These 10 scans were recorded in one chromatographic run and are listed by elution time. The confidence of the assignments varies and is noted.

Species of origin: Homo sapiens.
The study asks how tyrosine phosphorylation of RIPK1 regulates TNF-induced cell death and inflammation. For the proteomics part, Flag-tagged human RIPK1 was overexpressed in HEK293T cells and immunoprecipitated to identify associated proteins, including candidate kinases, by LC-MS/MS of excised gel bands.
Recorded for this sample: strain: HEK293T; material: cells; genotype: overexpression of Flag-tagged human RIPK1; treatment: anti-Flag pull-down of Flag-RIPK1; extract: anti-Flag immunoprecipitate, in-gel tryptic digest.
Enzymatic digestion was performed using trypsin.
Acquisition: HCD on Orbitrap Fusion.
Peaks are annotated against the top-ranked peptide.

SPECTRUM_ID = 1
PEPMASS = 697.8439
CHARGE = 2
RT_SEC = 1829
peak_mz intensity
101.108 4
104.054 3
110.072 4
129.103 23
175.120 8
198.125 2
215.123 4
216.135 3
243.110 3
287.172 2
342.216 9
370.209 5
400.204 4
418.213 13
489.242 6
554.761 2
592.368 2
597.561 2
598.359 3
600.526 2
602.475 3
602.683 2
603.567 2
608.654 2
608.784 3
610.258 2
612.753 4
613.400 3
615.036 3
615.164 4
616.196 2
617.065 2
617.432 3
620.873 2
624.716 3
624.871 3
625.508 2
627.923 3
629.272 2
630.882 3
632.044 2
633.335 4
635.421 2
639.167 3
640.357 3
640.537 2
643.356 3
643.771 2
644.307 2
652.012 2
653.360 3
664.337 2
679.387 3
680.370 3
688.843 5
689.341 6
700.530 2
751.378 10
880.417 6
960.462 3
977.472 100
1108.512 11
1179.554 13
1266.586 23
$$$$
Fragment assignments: 101.108 [a1+] | 104.054 [imm M] | 175.120 [y1+] | 198.125 [b2-H2O+] | 216.135 [b2+] | 287.172 [b3+] | 400.204 [b4-H2O+] | 418.213 [b4+] | 489.242 [y8++] | 554.761 [y9++] | 644.307 [b6+] | 688.843 [parent-H2O++] | 689.341 [parent-H2O++ iso1] | 751.378 [y6+] | 880.417 [y7+] | 977.472 [y8+] | 1108.512 [y9+] | 1179.554 [y10+] | 1266.586 [y11+]
First choice: KSAMPEGYVQER
Est. probability: 99%
Error: +5.2 ppm | Intensity explained: 59% | Backbone bonds with an ion: 7 of 11 | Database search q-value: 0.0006 | Protein match: Green fluorescent protein (GFP, P42212) | Taxon: Aequorea victoria

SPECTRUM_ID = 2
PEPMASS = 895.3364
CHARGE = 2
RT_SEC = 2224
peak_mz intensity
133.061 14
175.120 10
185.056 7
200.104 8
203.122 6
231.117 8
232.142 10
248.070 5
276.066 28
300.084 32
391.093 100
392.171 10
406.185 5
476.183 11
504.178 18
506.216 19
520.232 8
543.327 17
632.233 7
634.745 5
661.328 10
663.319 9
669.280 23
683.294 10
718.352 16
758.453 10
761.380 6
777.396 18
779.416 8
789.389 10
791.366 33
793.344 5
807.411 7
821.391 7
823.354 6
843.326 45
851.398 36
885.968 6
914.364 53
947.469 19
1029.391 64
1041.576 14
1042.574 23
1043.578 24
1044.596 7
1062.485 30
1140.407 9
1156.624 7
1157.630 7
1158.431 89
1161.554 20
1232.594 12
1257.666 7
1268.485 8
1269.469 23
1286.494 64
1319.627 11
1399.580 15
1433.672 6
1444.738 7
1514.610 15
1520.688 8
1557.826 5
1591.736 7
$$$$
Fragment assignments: 175.120 [y1+] | 232.142 [y2+] | 248.070 [a2+] | 276.066 [b2+] | 391.093 [b3+] | 392.171 [y3+] | 476.183 [a4+] | 504.178 [b4+] | 506.216 [y4+] | 632.233 [b5+] | 634.745 [y10-H2O++] | 669.280 [y5+] | 843.326 [y6+] | 914.364 [y7+] | 1029.391 [y8+] | 1158.431 [y9+] | 1268.485 [y10-H2O+] | 1269.469 [y10-NH3+] | 1286.494 [y10+] | 1399.580 [y11+] | 1514.610 [y12+]
First choice: DC[+57.0215]DLQEDAC[+71.0371]YNC[+57.0215]GR
Est. probability: 90%
Error: +4.5 ppm | Intensity explained: 54% | Backbone bonds with an ion: 12 of 13 | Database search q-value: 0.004 | Protein match: CCHC-type zinc finger nucleic acid binding protein (CNBP, P62633) | Taxon: Homo sapiens

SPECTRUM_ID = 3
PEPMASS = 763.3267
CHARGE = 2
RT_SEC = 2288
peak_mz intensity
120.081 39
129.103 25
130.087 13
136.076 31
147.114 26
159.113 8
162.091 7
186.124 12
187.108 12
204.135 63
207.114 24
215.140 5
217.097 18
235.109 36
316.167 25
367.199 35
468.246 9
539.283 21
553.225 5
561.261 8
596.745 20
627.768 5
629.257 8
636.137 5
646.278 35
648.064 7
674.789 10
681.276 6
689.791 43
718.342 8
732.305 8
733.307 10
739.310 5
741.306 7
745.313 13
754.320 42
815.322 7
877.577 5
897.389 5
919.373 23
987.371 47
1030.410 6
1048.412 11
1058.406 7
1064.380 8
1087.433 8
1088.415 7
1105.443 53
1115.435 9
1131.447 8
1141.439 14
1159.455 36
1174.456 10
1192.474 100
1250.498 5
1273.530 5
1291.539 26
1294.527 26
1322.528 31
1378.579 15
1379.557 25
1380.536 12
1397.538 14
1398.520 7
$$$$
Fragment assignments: 120.081 [imm F] | 129.103 [y1-H2O+] | 130.087 [y1-NH3+] | 136.076 [imm Y] | 147.114 [y1+] | 186.124 [y2-H2O+] | 187.108 [y2-NH3+] | 204.135 [y2+] | 207.114 [a2+] | 217.097 [b2-H2O+] | 235.109 [b2+] | 316.167 [b3-H2O+] | 367.199 [y3+] | 468.246 [y4+] | 539.283 [y5+] | 553.225 [y11++] | 596.745 [y12++] | 629.257 [b6+] | 646.278 [y13++] | 681.276 [y14-NH3++] | 689.791 [y14++] | 754.320 [parent-H2O++] | 815.322 [b8+] | 897.389 [y9+] | 987.371 [b10+] | 1030.410 [y10-H2O+] | 1048.412 [y10+] | 1058.406 [b11+] | 1087.433 [y11-H2O+] | 1088.415 [y11-NH3+] | 1105.443 [y11+] | 1141.439 [b12-H2O+] | 1159.455 [b12+] | 1174.456 [y12-H2O+] | 1192.474 [y12+] | 1273.530 [y13-H2O+] | 1291.539 [y13+] | 1294.527 [a13+] | 1322.528 [b13+] | 1378.579 [y14+]
First choice: FSVSGEGEGDATYGK, carrying a sodium ion in place of a proton (+21.982 Da) at an undetermined site
Est. probability: 90%
Protein match: Green fluorescent protein (GFP, P42212) | Taxon: Aequorea victoria

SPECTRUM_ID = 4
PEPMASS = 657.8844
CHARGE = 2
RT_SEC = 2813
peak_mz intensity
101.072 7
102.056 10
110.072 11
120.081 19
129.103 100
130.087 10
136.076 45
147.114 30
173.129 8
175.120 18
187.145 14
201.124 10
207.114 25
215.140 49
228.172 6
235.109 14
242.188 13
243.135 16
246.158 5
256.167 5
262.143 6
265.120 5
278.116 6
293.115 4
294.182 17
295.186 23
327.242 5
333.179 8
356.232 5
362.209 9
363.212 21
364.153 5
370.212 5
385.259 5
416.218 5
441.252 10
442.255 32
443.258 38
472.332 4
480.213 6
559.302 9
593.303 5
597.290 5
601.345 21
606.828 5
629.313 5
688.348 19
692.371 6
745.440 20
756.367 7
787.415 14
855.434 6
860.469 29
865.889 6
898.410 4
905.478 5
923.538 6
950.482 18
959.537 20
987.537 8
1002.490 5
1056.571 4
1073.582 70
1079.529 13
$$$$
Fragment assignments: 175.120 [y1+] | 242.188 [b2+] | 246.158 [y2+] | 356.232 [b3+] | 472.332 [y4+] | 601.345 [y10++] | 745.440 [y6+] | 860.469 [y7+] | 959.537 [y8+] | 1056.571 [y9-NH3+] | 1073.582 [y9+]
First choice: IKNVDC[+71.0371]VLLAR
Est. probability: 75%
Alternative assignments: something else, 25%

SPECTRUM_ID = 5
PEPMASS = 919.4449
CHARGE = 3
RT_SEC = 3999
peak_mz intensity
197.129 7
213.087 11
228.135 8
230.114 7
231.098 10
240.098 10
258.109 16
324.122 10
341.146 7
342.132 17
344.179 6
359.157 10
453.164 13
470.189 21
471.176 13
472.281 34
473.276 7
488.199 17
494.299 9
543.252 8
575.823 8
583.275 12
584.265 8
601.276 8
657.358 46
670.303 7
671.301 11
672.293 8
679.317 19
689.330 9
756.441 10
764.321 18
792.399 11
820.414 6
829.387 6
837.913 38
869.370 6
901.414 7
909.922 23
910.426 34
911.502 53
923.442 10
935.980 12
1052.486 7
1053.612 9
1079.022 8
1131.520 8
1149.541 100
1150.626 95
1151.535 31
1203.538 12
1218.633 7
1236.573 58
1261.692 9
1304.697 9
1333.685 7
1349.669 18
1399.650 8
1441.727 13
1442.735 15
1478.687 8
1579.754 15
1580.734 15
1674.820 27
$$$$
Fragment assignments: 213.087 [b2-H2O+] | 231.098 [b2+] | 341.146 [int TEQ-H2O] | 342.132 [b3-H2O+] | 359.157 [int TEQ] | 470.189 [b4-H2O+] | 471.176 [b4-NH3+] | 472.281 [y4+] | 488.199 [b4+] | 583.275 [b5-H2O+] | 584.265 [b5-NH3+] | 601.276 [b5+] | 829.387 [y15-NH3++] | 837.913 [y15++] | 869.370 [b8-NH3+] | 911.502 [y8+] | 935.980 [y17++] | 1333.685 [y12+] | 1674.820 [y15+]
First choice: ETEQINGNPVPDEN[+0.9840]GHIPGWVPVEK
Est. probability: 85%
Alternative assignments: something else, 15%
Error: +1.4 ppm | Intensity explained: 29% | Backbone bonds with an ion: 8 of 24 | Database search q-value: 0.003 | Protein match: RNA ligase 1 (RLIG1, Q8N999) | Taxon: Homo sapiens

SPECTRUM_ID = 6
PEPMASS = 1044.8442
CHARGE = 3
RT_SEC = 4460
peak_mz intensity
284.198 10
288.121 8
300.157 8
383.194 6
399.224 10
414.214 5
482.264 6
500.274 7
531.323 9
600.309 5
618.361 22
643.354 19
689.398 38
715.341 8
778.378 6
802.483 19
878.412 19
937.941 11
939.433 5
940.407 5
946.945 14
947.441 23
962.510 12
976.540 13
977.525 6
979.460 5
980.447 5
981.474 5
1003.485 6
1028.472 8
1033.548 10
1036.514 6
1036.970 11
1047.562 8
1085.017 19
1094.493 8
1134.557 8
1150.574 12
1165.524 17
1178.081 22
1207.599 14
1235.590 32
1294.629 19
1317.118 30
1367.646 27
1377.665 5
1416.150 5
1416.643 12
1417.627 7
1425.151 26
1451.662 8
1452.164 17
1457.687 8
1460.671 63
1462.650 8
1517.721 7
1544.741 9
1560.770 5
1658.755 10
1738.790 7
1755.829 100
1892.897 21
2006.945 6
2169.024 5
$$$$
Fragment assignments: 284.198 [b3+] | 288.121 [int ADT] | 300.157 [int LAD] | 399.224 [b4+] | 414.214 [int YLH] | 482.264 [b5-H2O+] | 500.274 [b5+] | 531.323 [y5+] | 618.361 [y6+] | 689.398 [y7+] | 802.483 [y8+] | 878.412 [y16++] | 937.941 [y17-H2O++] | 946.945 [y17++] | 947.441 [y17++ iso1] | 962.510 [y9+] | 1003.485 [y18++] | 1033.548 [y10+] | 1085.017 [y19++] | 1134.557 [y20++] | 1178.081 [y21++] | 1207.599 [y11+] | 1235.590 [y22++] | 1294.629 [y12+] | 1317.118 [y23++] | 1367.646 [y24++] | 1377.665 [b12+] | 1416.150 [y25-H2O++] | 1416.643 [y25-NH3++] | 1425.151 [y25++] | 1451.662 [y26-H2O++] | 1452.164 [y26-NH3++] | 1457.687 [y13+] | 1460.671 [y26++] | 1544.741 [y14+] | 1658.755 [y15+] | 1738.790 [y16-NH3+] | 1755.829 [y16+] | 1892.897 [y17+] | 2169.024 [y19+]
First choice: VLADTYDSVYLHPNSYSC[+71.0371]AC[+57.0215]LASGSVLR
Est. probability: 90%
Error: +13.3 ppm | Intensity explained: 79% | Backbone bonds with an ion: 22 of 27 | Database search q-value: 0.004 | Protein match: Protein deacetylase HDAC6 (HDAC6, Q9UBN7) | Taxon: Homo sapiens

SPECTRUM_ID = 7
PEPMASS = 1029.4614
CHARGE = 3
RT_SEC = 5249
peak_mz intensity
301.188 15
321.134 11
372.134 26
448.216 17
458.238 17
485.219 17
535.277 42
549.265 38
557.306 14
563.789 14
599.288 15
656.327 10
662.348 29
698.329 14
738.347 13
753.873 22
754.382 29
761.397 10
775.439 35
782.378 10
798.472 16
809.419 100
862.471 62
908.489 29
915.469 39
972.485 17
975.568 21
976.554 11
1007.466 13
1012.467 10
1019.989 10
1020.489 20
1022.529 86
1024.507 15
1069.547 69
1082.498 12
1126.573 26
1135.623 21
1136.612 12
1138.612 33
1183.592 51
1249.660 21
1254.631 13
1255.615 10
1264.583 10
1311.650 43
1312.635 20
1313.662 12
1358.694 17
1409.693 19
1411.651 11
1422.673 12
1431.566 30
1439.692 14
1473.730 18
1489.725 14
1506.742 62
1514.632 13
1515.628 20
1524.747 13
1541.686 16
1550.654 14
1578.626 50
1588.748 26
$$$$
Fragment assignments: 372.134 [int PC[+57.0215]N] | 448.216 [y4+] | 485.219 [int PC[+57.0215]NI] | 549.265 [y5+] | 662.348 [y6+] | 698.329 [int PC[+57.0215]NINV] | 753.873 [y13++] | 809.419 [y7+] | 908.489 [y8+] | 1007.466 [parent-CH4SO+++] | 1022.529 [y9+] | 1135.623 [y10+] | 1249.660 [y11+] | 1409.693 [y12+] | 1431.566 [b11+] | 1489.725 [y13-NH3+] | 1506.742 [y13+] | 1514.632 [b12-CH4SO+] | 1515.628 [b12-CH4SO+ iso1] | 1578.626 [b12+]
First choice: VDYDFSYHQM[+15.9949]EFPC[+57.0215]NINVFITSEGR at M+2
Est. probability: 85%
Alternative assignments: something else, 15%
Intensity explained: 41% | Backbone bonds with an ion: 11 of 24 | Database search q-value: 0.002 | Protein match: Mini-chromosome maintenance complex-binding protein (MCMBP, Q9BTE3) | Taxon: Homo sapiens

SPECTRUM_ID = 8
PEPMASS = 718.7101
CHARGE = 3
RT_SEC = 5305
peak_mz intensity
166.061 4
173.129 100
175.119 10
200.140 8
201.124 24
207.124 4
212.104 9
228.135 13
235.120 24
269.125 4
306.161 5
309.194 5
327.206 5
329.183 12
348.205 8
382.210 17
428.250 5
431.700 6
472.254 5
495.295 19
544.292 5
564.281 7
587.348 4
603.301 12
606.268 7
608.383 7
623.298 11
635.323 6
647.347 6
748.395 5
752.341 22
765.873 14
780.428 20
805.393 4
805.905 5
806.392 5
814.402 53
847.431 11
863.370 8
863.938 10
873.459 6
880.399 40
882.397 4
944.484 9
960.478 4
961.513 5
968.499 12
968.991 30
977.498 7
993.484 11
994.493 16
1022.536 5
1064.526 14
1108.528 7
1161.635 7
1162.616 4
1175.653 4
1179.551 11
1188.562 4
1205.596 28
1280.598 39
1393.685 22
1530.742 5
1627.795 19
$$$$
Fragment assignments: 173.129 [a2+] | 175.119 [y1+] | 200.140 [int VQ-CO] | 201.124 [b2+] | 207.124 [int PH-CO] | 228.135 [int VQ] | 235.120 [int PH] | 306.161 [y2+] | 327.206 [int VQV] | 329.183 [b3+] | 348.205 [int PHI] | 428.250 [b4+] | 431.700 [y6-H2O++] | 564.281 [int PHITD] | 606.268 [y4-NH3+] | 623.298 [y4+] | 752.341 [y5+] | 765.873 [y12++] | 805.393 [y13-H2O++] | 814.402 [y13++] | 863.370 [y6-NH3+] | 863.938 [y14++] | 880.399 [y6+] | 968.499 [y16-H2O++] | 968.991 [y16-NH3++] | 977.498 [y16++] | 993.484 [y7+] | 1064.526 [y8+] | 1161.635 [b11+] | 1179.551 [y9+] | 1280.598 [y10+] | 1393.685 [y11+] | 1530.742 [y12+] | 1627.795 [y13+]
First choice: TVQVVPHITDAIQEW[+31.9898]VMR
Est. probability: 80%
Alternative assignments: TVQVVPHITDAIQEWVM[+31.9898]R, 5%
The fragments leave the site open.
Protein match: CTP synthase 1 (CTPS1, P17812) | Taxon: Homo sapiens

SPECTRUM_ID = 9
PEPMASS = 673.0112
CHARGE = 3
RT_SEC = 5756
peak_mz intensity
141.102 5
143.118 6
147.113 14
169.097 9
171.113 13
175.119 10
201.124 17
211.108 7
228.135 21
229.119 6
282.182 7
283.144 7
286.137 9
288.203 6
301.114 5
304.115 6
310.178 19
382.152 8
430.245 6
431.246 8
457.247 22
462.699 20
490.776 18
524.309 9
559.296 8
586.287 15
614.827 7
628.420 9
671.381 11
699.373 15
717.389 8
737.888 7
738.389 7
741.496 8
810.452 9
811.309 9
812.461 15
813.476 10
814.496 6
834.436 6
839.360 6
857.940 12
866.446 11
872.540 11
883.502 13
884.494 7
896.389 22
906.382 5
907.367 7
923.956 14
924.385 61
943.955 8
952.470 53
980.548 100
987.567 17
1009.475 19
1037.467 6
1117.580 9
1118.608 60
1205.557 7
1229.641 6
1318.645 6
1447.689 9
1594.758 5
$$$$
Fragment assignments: 141.102 [int PA-CO] | 143.118 [a2+] | 147.113 [y1+] | 169.097 [int PA] | 171.113 [b2+] | 282.182 [int LPA] | 286.137 [b3+] | 301.114 [int GDQ] | 310.178 [y2+] | 382.152 [int FD[-18.0106]H] | 457.247 [y3+] | 462.699 [b8++] | 490.776 [y8++] | 524.309 [int PALLE] | 586.287 [y4+] | 671.381 [int PALLEF] | 699.373 [y5+] | 737.888 [y12++] | 738.389 [y12++ iso1] | 812.461 [y6+] | 857.940 [y14-NH3++] | 866.446 [y14++] | 883.502 [y7+] | 896.389 [a8+] | 906.382 [b8-H2O+] | 907.367 [b8-NH3+] | 923.956 [y15++] | 924.385 [b8+] | 943.955 [y16-NH3++] | 952.470 [y16++] | 980.548 [y8+] | 1009.475 [a9+] | 1037.467 [b9+] | 1205.557 [b11+] | 1318.645 [b12+]
First choice: IGDQEFD[-18.0106]HLPALLEFYK
Est. probability: 80%
Alternative assignments: IGDQE[-18.0106]FDHLPALLEFYK, 5%; something else, 15%
The fragments leave the site open.
Protein match: Crk-like protein (CRKL, P46109) | Taxon: Homo sapiens

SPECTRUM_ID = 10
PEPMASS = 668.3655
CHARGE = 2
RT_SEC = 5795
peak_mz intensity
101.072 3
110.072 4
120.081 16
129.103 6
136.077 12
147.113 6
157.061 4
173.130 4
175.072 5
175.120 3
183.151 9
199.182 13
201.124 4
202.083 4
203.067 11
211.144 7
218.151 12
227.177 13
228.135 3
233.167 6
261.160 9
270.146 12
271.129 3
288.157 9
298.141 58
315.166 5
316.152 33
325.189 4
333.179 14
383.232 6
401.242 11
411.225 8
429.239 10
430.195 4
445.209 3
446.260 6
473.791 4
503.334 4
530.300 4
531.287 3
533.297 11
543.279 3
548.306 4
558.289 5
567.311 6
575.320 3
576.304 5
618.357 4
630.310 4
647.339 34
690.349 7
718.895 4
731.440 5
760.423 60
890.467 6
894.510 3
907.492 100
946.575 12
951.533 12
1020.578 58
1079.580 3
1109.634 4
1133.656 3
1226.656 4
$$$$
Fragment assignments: 120.081 [imm F] | 129.103 [y1-H2O+] | 147.113 [y1+] | 175.072 [a2+] | 199.182 [int IL-CO] | 201.124 [y2-NH3+] | 202.083 [int NS] | 203.067 [b2+] | 218.151 [y2+] | 227.177 [int IL] | 228.135 [int LN] | 233.167 [int LF-CO] | 261.160 [int LF] | 288.157 [a3+] | 298.141 [b3-H2O+] | 315.166 [y3-H2O+] | 316.152 [b3+] | 333.179 [y3+] | 401.242 [a4+] | 411.225 [b4-H2O+] | 429.239 [b4+] | 430.195 [int NSLD] | 446.260 [y4+] | 533.297 [y5+] | 558.289 [b5-H2O+] | 576.304 [b5+] | 630.310 [y6-NH3+] | 647.339 [y6+] | 760.423 [y7+] | 890.467 [b8+] | 907.492 [y8+] | 1020.578 [y9+] | 1133.656 [y10+]
First choice: N[+0.9840]SILFLNSLDAK
Est. probability: 99%
Error: +6.2 ppm | Intensity explained: 77% | Backbone bonds with an ion: 10 of 11 | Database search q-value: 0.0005 | Protein match: DnaJ homolog subfamily C member 10 (DNAJC10, Q8IXB1) | Taxon: Homo sapiens